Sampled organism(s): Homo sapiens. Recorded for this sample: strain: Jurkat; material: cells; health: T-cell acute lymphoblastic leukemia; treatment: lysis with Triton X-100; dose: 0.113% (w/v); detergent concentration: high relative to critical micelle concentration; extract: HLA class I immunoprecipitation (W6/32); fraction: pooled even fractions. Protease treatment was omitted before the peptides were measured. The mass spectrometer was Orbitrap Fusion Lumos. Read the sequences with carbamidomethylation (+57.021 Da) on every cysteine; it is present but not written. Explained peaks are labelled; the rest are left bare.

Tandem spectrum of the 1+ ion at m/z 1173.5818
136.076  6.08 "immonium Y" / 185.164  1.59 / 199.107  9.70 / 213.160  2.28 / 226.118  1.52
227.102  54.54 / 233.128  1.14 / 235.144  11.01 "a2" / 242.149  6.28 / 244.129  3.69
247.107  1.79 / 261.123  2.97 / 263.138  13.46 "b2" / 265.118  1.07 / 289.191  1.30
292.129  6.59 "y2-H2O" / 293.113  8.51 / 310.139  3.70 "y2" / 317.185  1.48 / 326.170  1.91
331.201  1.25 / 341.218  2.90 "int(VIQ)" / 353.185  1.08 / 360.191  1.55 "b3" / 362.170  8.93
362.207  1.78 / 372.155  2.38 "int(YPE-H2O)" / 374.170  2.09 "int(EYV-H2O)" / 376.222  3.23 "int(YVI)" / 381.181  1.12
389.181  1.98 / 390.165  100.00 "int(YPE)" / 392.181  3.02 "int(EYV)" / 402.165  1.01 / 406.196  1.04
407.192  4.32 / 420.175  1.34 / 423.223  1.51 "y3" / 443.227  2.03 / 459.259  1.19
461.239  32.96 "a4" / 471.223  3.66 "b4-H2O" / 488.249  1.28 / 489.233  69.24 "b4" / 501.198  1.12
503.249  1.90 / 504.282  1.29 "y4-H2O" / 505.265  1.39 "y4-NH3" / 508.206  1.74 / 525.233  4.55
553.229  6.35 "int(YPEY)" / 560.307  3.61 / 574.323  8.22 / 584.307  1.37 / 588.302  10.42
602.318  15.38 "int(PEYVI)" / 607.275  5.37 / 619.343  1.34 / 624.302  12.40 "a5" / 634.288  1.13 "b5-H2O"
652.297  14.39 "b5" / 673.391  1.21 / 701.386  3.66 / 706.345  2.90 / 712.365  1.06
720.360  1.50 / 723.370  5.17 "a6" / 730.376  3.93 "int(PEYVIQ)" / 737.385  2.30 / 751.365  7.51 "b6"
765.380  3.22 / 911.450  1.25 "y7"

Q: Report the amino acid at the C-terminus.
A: That is tyrosine (Y).

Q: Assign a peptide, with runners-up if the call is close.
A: VYPEYVIQY
How sure: near certain

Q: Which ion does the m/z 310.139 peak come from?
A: m/z 310.139 is labelled y2, which refers to the last 2 residues (QY), charge 1+.

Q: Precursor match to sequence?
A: The error is -0.7 ppm, given a calculated m/z of 1173.5827.

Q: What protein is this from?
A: Protein mono-ADP-ribosyltransferase PARP12 (PARP12, Q9H0J9), residues 669 to 677.